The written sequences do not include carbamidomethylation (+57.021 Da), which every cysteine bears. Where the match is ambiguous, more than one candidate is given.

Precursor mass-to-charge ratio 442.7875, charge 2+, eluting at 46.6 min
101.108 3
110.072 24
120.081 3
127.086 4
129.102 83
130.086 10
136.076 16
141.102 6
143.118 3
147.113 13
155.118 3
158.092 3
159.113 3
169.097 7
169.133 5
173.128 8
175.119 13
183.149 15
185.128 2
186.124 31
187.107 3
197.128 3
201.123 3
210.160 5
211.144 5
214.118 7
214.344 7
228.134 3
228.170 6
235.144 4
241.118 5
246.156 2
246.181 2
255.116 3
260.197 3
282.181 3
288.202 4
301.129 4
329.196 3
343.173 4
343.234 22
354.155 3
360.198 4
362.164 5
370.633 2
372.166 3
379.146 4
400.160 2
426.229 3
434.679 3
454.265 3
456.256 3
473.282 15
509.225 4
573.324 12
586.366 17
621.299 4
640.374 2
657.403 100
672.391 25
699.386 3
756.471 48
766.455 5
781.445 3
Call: KVAIINAR
ID confidence: high
Other contenders: none close
Formula: C39H73N13O10
Calculated mass: 883.5603 Da
Share of listed intensity explained: 37%
Cleavages seen: 7 of 7
Fragment ions: 101.11 = a1+; 158.09 = y1-NH3+; 175.12 = y1+; 210.16 = b2-H2O+; 211.14 = b2-NH3+; 228.17 = b2+; 246.16 = y2+; 282.18 = b3-NH3+; 343.17 = y3-NH3+; 360.20 = y3+; 456.26 = y4-NH3+; 473.28 = y4+; 586.37 = y5+; 640.37 = y6-NH3+; 657.40 = y6+; 756.47 = y7+

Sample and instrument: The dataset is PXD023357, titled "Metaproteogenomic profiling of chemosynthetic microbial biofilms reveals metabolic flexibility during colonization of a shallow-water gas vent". Sample conditions: organism: microbial mat metagenome (Epsilon- and Gammaproteobacteria); material: filamentous microbial biofilm; setting: shallow-water marine gas vent, about 3 m depth; extract: total protein, Laemmli buffer and urea, in-gel trypsin digest; method: label-free nanoLC-MS/MS, C18, Q Exactive HF, data-dependent acquisition. For digestion, trypsin was used.